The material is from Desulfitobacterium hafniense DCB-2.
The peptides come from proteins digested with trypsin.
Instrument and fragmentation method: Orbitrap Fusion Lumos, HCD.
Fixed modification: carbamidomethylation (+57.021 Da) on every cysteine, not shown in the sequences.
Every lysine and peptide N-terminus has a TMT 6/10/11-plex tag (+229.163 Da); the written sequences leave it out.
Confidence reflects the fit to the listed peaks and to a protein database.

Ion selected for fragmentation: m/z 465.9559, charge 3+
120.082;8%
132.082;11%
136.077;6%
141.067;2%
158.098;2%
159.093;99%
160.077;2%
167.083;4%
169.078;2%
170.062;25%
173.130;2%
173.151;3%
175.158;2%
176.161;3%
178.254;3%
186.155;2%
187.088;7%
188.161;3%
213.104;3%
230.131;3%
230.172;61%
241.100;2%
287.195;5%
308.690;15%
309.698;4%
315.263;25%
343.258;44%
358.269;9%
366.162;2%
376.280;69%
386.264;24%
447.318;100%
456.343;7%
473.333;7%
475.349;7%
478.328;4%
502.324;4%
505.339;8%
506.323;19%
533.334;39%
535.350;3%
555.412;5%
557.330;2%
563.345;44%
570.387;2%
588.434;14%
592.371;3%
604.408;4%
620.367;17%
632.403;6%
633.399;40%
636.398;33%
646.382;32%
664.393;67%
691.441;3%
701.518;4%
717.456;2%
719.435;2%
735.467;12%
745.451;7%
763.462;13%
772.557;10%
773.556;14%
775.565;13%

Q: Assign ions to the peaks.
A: [(376.280, "y1 +K"), (447.318, "y2 +A"), (633.399, "y3 +W"), (343.258, "b1 +I"), (506.323, "b2 +Y"), (563.345, "b3 +G"), (664.393, "b4 +T"), (763.462, "b5 +V"), (358.269, "y1-H2O"), (308.690, "y3-NH3++"), (646.382, "b4-H2O"), (745.451, "b5-H2O"), (315.263, "a1"), (478.328, "a2"), (535.350, "a3"), (636.398, "a4"), (735.467, "a5"), (136.077, "immonium Y"), (159.093, "immonium W"), (230.172, "intact tag")]

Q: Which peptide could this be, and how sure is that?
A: IYGTVWAK
Reliability: 99%

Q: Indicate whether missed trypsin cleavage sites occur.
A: It has none.

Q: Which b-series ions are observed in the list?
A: b1, b2, b3, b4 and b5.

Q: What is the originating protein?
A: Threonine--tRNA ligase (thrS, B8FZH0), residues 218 to 225.

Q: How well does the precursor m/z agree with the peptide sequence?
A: theoretical_mz=465.9515; error=+9.4 ppm.